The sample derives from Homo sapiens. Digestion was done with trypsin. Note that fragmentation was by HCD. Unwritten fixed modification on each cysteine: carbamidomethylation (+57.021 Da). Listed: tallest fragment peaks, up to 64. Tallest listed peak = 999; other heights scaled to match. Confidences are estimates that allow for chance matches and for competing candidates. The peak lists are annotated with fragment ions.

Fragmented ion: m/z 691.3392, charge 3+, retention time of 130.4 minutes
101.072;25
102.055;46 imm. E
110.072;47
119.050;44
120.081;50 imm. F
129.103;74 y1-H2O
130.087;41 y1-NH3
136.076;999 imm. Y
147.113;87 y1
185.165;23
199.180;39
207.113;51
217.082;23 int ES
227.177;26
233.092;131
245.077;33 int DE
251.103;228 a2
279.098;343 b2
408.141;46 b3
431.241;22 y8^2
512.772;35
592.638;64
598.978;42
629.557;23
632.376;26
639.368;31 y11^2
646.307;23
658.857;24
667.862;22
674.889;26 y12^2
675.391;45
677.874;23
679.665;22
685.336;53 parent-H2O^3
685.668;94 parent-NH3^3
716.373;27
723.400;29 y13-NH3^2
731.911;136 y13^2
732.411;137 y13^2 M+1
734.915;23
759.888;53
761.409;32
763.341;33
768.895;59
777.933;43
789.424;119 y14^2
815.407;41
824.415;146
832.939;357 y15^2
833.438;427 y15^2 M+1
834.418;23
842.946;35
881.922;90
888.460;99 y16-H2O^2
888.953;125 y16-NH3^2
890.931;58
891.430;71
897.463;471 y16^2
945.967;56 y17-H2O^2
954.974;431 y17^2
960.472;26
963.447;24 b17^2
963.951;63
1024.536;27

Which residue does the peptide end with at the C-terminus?
K (lysine).

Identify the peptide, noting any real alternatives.
YDESDNAFIRASRALTDK
Reliability: confident
Alternative assignments: none close

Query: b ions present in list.
b2, b3 and b17.

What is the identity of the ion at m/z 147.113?
Peak at m/z 147.113, assigned y1: the last residue (K), charge 1+.